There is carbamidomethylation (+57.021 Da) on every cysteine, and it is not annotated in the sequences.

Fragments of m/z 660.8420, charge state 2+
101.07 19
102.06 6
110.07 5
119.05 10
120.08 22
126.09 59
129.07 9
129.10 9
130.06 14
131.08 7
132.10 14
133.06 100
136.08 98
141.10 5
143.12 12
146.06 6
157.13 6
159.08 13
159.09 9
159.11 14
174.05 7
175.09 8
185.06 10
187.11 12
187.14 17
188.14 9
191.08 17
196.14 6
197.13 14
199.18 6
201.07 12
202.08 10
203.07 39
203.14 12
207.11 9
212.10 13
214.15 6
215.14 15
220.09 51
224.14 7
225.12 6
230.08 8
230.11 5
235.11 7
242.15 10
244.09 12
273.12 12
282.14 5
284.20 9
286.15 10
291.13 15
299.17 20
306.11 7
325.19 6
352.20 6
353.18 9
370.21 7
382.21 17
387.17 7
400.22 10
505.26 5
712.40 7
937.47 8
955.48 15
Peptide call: QLQQTLDQYAL
ID confidence: high, 90%
Formula: C58H93N15O20
Theoretical neutral mass: 1319.6721 Da
Share of listed intensity explained: 24%
Bond coverage: 6 of 10
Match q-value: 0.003
Peak annotations:
132.10  y1
203.14  y2
242.15  b2
370.21  b3
712.40  b6
955.48  b8
224.14  b2-H2O
225.12  b2-NH3
352.20  b3-H2O
353.18  b3-NH3
937.47  b8-H2O
101.07  a1
214.15  a2
136.08  Imm-Y

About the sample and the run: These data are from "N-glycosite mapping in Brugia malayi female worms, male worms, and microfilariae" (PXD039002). Sample: Brugia malayi. Conditions of this sample: material: microfilariae; time: microfilariae; treatment: PNGase F deglycosylation in 18O water; extract: total tryptic peptides (no enrichment). Proteins were proteolysed with trypsin. Instrument: Q Exactive, HCD.